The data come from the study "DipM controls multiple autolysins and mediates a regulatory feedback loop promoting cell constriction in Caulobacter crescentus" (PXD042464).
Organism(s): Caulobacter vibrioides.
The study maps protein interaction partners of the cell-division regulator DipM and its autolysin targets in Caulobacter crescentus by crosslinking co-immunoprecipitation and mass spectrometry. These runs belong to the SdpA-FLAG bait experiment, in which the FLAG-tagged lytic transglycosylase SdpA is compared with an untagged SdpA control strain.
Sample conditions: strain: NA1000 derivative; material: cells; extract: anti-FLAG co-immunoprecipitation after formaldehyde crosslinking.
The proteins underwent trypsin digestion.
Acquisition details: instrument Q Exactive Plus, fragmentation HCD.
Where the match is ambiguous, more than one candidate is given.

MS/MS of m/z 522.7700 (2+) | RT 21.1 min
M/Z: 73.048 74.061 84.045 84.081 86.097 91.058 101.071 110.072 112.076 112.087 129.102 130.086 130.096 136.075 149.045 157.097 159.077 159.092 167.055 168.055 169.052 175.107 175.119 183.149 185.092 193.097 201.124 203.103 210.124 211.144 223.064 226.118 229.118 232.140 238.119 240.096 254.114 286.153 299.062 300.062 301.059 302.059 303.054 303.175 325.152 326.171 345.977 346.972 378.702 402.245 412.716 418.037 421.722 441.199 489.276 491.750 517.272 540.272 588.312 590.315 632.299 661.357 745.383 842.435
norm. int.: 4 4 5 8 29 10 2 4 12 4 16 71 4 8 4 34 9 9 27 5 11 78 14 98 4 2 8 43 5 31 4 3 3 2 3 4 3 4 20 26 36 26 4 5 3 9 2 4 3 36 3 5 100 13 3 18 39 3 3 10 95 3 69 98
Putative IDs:
#1 TTPLDDVQR	almost certain
PTMs: none
Formula: C43H73N13O17
Share of listed intensity explained: 65%
Bond coverage: 7 of 8
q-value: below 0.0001
Organism: Caulobacter vibrioides
Precursor neutral mass: 1043.525 Da
Peak annotations: 421.722: y7^2, 842.435: y7, 183.149: internal PL-28, 632.299: y5, 175.107: a2, 745.383: y6, 203.103: b2, 517.272: y4, 402.245: y3, 211.144: internal PL, 86.097: imm. L/I, 175.119: y1, 441.199: internal PLDD, 326.171: internal PLD, 201.124: internal LD-28, 84.045: imm. Q-17, 303.175: y2, 74.061: a1, 286.153: y2-17, 185.092: b2-18, 112.087: imm. R-17, 229.118: internal LD, 412.716: y7-18^2, 101.071: imm. Q